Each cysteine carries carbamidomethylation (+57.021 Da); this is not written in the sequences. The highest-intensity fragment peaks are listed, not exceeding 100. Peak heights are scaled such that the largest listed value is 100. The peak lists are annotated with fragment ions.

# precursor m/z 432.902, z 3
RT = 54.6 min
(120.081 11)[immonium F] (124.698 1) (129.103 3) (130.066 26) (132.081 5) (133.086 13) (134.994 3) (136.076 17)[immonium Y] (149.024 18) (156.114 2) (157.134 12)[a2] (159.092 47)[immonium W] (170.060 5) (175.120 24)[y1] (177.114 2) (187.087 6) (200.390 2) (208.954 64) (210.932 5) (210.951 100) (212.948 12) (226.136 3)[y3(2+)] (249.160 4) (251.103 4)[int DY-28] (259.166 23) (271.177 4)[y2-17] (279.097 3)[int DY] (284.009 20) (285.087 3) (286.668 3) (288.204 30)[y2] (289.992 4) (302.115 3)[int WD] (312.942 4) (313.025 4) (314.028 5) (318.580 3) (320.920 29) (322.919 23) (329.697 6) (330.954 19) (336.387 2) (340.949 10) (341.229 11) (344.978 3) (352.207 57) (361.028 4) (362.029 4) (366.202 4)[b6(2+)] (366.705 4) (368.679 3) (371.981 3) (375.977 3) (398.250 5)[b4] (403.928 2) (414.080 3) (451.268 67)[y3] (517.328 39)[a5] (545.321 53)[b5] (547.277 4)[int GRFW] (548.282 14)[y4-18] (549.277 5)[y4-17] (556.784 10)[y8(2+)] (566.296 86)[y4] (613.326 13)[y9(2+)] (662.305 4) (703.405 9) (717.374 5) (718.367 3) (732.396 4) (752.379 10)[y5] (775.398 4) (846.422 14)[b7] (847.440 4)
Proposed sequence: ALGRFWDYLR [high]
Mods: none
Theoretical neutral mass: 1295.6775 Da
Matched intensity: 46%
Cleavages seen: 8 of 9
Source protein: Apolipoprotein E (APOE, P02649)
Residues: 47-56

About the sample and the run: This one is from Homo sapiens. Precursors were fragmented using HCD.